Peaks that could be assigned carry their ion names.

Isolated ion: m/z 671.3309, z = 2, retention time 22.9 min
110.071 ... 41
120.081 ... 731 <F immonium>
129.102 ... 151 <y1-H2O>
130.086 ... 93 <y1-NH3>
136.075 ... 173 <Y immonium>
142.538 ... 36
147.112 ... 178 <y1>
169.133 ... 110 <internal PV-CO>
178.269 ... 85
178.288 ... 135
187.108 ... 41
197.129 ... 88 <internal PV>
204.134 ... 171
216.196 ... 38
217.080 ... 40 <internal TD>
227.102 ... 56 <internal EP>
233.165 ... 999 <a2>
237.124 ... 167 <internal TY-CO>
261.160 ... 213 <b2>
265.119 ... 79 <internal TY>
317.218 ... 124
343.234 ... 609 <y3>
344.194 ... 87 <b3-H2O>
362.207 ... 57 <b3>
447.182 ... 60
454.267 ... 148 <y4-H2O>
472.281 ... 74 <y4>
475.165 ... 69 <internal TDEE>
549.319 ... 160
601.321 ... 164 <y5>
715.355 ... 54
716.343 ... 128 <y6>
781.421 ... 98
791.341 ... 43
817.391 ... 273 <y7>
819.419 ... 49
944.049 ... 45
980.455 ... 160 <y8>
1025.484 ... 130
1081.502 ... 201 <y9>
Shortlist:
  FITYTDEEPVK [0.99]
Modifications: none; Precursor mass error: -2.0 ppm; Bonds covered: 8 of 10; Protein match: Heterogeneous nuclear ribonucleoprotein D-like (HNRNPDL, O14979); Protein's organism: Homo sapiens; Observed mass: 1340.647 Da; Termini: one end was not made by the enzyme; Stretches of unproven order: F1-I2, P9-V10

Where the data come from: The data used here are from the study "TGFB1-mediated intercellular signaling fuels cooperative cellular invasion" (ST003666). In terms of species, the sample is from Homo sapiens. The study asks how leader and follower cell subpopulations, isolated from a collectively invading cancer cell population by image-guided selection (SaGA), communicate during cooperative invasion. Conditioned media from the two subpopulations were compared by label-free proteomics to define differences in their secreted proteins. Conditions of this sample: material: conditioned medium; strain: leader subpopulation. Digest: trypsin. Mass spectrometer Thermo Orbitrap Fusion Lumos Tribrid, fragmentation HCD.